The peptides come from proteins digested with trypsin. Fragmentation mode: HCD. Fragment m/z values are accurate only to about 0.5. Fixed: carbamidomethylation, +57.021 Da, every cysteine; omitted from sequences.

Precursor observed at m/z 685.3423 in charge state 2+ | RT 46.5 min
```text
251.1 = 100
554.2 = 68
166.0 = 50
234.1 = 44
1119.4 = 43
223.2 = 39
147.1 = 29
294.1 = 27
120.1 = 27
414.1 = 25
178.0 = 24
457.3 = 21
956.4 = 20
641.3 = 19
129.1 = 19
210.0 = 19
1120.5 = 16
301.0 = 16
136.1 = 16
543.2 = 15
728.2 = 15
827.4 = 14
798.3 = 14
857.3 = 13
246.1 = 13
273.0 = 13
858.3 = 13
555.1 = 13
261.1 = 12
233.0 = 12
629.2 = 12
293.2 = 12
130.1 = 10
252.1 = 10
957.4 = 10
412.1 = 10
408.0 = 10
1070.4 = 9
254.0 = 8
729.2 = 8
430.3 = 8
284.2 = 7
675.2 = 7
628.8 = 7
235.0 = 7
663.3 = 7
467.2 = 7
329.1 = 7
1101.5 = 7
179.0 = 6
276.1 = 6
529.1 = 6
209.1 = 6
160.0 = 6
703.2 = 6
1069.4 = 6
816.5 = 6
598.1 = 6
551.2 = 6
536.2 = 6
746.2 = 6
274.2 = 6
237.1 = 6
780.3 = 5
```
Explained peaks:
m/z 147.1: y1 +K
m/z 294.1: y2 +F
m/z 457.3: y3 +Y
m/z 554.2: y4 +P
m/z 641.3: y5 +S
m/z 728.2: y6 +S
m/z 827.4: y7 +V
m/z 956.4: y8 +E
m/z 1119.4: y9 +Y
m/z 629.2: y10++ +H
m/z 251.1: b2 +LH
m/z 414.1: b3 +Y
m/z 543.2: b4 +E
m/z 816.5: b7 +VSS
m/z 129.1: y1-H2O
m/z 276.1: y2-H2O
m/z 536.2: y4-H2O
m/z 1101.5: y9-H2O
m/z 551.2: y9-H2O++
m/z 233.0: b2-H2O
m/z 798.3: b7-H2O
m/z 223.2: a2
m/z 120.1: immonium F
m/z 136.1: immonium Y
m/z 555.1: y4 M+1
m/z 957.4: y8 M+1
m/z 1120.5: y9 M+1
Peptide matches:
#1 LHYEVSSPYFK, 99%
Mods: none
Precursor error: -1.0 ppm
Intensity explained: 59%
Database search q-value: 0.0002
Observed mass: 1368.670 Da
Order not fixed by the main ion series: none